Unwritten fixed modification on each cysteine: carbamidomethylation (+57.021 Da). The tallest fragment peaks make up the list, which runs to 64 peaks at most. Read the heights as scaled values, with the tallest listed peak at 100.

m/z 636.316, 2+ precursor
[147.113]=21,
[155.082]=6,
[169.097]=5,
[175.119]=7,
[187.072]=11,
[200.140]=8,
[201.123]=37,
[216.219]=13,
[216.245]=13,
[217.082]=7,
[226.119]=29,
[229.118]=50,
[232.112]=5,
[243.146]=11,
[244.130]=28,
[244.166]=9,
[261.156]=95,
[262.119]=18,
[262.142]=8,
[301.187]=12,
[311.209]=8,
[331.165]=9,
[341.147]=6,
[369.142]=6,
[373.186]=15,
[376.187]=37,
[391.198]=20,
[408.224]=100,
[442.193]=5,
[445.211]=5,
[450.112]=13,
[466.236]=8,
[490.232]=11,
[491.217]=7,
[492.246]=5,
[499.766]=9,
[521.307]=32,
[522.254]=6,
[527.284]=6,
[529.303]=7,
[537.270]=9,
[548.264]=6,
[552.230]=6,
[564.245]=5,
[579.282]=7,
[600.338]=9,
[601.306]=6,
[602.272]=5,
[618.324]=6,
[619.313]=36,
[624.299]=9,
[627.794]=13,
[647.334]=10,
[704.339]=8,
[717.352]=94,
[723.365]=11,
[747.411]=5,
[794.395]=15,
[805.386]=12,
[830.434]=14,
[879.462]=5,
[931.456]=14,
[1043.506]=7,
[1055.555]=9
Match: SEGPALPQSERT 0.90
Chemical formula: C52H86N16O21
Monoisotopic mass: 1270.6153 Da
Explained intensity: 15%
Bonds covered: 5 of 11
Species: Bos taurus
Stretches of unproven order: S1-E2, P4-A5, P7-Q8, S9-T12
Interpreted peaks:
492.246,y4
717.352,y6
830.434,y7
499.766,y9^2
1055.555,y10
217.082,b2
442.193,b5
537.270,b6-18

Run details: The material is from Bos taurus. Conditions of this sample: material: testes parenchyma. The peptides result from digestion with trypsin. Measured on Q Exactive (HCD).